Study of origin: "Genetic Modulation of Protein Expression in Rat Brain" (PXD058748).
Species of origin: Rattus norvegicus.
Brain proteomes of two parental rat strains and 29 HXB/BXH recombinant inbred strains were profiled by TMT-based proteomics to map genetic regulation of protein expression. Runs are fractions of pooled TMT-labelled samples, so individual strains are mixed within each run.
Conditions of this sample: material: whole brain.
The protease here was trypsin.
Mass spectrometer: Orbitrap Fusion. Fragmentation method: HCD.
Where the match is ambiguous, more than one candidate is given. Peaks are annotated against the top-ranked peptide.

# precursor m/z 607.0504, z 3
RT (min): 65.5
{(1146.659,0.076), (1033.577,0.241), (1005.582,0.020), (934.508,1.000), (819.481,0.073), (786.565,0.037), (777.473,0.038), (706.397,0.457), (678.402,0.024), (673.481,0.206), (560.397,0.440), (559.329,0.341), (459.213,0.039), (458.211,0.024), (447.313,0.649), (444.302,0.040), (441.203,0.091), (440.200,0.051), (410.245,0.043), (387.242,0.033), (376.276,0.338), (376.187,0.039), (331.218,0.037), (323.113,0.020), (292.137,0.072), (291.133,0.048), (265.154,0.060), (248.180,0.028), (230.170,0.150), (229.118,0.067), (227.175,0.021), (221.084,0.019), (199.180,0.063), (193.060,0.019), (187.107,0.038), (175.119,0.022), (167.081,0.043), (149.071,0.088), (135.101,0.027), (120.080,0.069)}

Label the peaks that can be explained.
120.080 [imm F]; 199.180 [int. LL-CO]; 227.175 [int. LL]; 229.118 [int. LD]; 230.170 [cleaved tag]; 331.218 [b1]; 376.187 [int. LDF]; 376.276 [y1]; 444.302 [b2]; 447.313 [y2]; 559.329 [b3]; 560.397 [y3]; 673.481 [y4]; 678.402 [a4]; 706.397 [b4]; 786.565 [y5]; 819.481 [b5]; 934.508 [b6]; 1005.582 [a7]; 1033.577 [b7]; 1146.659 [b8]

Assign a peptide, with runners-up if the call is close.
{"(tmt)-TLDFIDVLLLAK(tmt)": "confident, 99%"}

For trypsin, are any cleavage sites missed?
Zero missed sites.

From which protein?
Cytochrome P450 4F5 (Cyp4f5, P51870), residues 297 to 308; it is shared, with other genes numbering 6.